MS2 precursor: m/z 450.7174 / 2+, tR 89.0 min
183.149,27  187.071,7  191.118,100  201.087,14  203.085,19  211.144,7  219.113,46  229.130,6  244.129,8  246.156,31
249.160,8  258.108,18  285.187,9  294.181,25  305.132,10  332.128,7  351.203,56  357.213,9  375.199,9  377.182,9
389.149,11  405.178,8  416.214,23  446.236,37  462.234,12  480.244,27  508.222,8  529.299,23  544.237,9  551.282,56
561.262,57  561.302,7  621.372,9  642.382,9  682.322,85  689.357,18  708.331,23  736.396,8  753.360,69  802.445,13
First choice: FAMAEGFK (99%)
PTMs: none; Calculated monoisotopic mass: 899.4211 Da; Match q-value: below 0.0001; Source protein: DUF541 domain-containing protein (CT1867, Q8KBC2); Location: 194-201; Observed mass: 899.420 Da; Order not shown by the fragments: F7-K8
Explained peaks:
* 187.071 = internal EG
* 191.118 = a2
* 201.087 = internal AE
* 203.085 = internal AM
* 219.113 = b2
* 258.108 = internal AEG
* 294.181 = y2
* 332.128 = internal MAE
* 351.203 = y3
* 377.182 = y7(2+)
* 389.149 = internal MAEG
* 405.178 = internal AEGF
* 462.234 = y4-18
* 480.244 = y4
* 551.282 = y5
* 682.322 = y6
* 753.360 = y7

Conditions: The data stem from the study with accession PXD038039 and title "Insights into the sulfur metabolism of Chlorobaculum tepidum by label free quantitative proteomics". The sample is from Chlorobaculum tepidum TLS. The sample: material: whole cell lysate; time: 40 hours post incubation. Proteins were subjected to digestion with trypsin. The fragments were produced by HCD.